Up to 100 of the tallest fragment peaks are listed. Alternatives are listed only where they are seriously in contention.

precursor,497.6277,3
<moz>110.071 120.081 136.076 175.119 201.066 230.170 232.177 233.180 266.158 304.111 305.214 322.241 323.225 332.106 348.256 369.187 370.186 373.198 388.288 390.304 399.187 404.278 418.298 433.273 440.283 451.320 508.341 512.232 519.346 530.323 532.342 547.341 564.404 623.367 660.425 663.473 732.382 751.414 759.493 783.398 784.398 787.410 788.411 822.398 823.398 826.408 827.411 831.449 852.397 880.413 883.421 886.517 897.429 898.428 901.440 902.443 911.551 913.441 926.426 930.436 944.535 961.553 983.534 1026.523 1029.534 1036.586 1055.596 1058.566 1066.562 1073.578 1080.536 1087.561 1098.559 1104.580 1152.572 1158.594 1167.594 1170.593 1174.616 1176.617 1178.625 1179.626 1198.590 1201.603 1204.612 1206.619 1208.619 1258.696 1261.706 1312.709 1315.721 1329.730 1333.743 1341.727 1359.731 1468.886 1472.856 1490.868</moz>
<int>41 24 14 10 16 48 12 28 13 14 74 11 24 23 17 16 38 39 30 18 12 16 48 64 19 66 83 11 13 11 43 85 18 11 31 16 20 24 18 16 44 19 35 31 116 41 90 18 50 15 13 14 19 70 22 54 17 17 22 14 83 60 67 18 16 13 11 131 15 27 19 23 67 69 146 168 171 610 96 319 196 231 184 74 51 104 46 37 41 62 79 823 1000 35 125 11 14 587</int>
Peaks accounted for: y1 +K(+304.21) (451.320) | y2 +G (508.341) | y4 +SD(+21.98) (732.382) | y5 +V (831.449) | y6 +I (944.535) | y7 +E (1073.578) | b1 +(+304.21)-L (418.298) | b2 +E (547.341) | b3 +I (660.425) | b4 +V (759.493) | b6 +SD(+21.98) (983.534) | a1 (390.304) | a2 (519.346) | precursor (1490.868) | tag ion (305.214)
Putative IDs:
1. (+304.21)-LEIVSDGK(+304.21) with a sodium ion in place of a proton (+21.982 Da) (unlocalised) (40%)
Precursor neutral mass: 1489.861 Da

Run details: Taxonomy: Rattus norvegicus. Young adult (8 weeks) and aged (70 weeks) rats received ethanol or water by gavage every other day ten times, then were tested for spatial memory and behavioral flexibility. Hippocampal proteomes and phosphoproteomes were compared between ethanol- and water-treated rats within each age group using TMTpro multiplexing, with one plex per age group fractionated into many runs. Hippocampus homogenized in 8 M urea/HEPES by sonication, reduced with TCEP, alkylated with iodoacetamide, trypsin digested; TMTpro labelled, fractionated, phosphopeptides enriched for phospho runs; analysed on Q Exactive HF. Conditions of this sample: material: hippocampus; time: aged (70 weeks old at start); tmt mix: ethanol gavage and water gavage rats; fraction: 4. Proteins were cut into peptides with trypsin. MS used: Q Exactive HF.